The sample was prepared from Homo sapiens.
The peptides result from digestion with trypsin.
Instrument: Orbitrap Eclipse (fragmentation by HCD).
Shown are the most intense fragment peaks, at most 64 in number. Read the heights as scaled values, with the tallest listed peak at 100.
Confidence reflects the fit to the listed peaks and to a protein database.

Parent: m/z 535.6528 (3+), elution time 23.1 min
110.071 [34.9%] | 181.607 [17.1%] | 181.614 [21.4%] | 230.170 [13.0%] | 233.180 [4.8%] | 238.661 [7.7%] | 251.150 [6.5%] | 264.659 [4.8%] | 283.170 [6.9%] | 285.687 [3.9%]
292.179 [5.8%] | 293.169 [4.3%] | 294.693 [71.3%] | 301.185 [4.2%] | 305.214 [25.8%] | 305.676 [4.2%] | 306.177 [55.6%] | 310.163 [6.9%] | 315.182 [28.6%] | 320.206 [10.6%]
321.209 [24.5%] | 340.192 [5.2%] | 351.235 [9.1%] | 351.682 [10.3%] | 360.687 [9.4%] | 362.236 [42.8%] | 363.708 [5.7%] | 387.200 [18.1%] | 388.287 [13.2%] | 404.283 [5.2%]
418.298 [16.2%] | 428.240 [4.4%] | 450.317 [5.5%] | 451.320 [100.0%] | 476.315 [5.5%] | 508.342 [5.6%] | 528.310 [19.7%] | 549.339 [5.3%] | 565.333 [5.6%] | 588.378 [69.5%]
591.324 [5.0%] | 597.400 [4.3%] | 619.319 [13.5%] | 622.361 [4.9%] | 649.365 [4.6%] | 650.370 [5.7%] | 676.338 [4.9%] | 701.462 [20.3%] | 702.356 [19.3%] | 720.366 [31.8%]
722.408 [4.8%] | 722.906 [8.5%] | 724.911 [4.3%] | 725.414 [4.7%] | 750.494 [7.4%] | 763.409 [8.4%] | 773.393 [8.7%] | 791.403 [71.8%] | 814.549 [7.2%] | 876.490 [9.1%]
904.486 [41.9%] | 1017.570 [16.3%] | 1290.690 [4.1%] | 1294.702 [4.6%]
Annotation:
  451.320 y1 +K(tmtpro)
  588.378 y2 +H
  294.693 y2 2+
  701.462 y3 +L
  351.235 y3 2+
  814.549 y4 +L
  622.361 y8 2+
  362.236 b1 +(tmtpro)-G
  619.319 b3 +PC(cam)
  720.366 b4 +T
  791.403 b5 +A
  904.486 b6 +L
  1017.570 b7 +L
  702.356 b4-H2O
  773.393 b5-H2O
  591.324 a3
  763.409 a5
  876.490 a6
  251.150 internal LH
  110.071 imm(H)
  305.214 intact tag
Match: (tmtpro)-GPC(cam)TALLHK(tmtpro) - 99%
Modifications: a TMTpro tag on the N-terminus, carbamidomethylation on C3 and a TMTpro tag on K9; Molecular formula: C59[13C]14H123N15[15N]4O18S; Calculated mass: 1603.9365 Da; Error: +0.0 ppm; Share of listed intensity explained: 60%; Bond coverage: 7 of 8; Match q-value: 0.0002; Taxon: Homo sapiens; Observed mass: 1603.937 Da